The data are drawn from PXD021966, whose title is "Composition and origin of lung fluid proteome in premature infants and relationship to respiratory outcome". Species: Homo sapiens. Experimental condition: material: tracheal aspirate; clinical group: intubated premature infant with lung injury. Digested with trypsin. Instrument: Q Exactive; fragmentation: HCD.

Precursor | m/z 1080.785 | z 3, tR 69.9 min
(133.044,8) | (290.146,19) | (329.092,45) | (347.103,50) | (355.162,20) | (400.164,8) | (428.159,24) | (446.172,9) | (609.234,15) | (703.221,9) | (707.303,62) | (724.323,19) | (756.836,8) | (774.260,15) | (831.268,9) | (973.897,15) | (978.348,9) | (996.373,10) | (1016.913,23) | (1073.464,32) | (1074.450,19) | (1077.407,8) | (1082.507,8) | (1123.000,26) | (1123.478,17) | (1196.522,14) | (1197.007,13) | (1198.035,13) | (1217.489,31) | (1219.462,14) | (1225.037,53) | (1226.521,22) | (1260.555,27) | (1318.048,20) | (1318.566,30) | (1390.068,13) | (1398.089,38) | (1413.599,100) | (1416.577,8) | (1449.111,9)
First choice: EGC(+57.02)VC(+57.02)DAGFVLSGDTC(+57.02)VPVGQC(+57.02)GC(+57.02)LHDDR, 0.90
PTMs: carbamidomethylation on C3, carbamidomethylation on C5, carbamidomethylation on C16, carbamidomethylation on C22 and carbamidomethylation on C24
Calculated mass: 3239.3199 Da
Cleavages seen: 13 of 28
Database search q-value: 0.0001
Residues the ladder does not order: E1-C3, S12-C16, P18-V19, G20-D27, D28-R29
Peak identities: 290.15 = y2 +DR, 1217.49 = y10, 609.23 = y10++, 1413.60 = y12 +PV, 707.30 = y12++, 756.84 = y13++ +V, 1016.91 = y18++, 1073.46 = y19++ +L, 1123.00 = y20++ +V, 1196.52 = y21++ +F, 1225.04 = y22++ +G, 1260.56 = y23++ +A, 1318.05 = y24++ +D, 1398.09 = y25++ +C(+57.02), 347.10 = b3 +EGC(+57.02), 446.17 = b4 +V, 996.37 = b9, 329.09 = b3-H2O, 428.16 = b4-H2O, 703.22 = b6-H2O, 774.26 = b7-H2O, 831.27 = b8-H2O, 978.35 = b9-H2O, 1077.41 = b10-H2O, 133.04 = imm C(cam)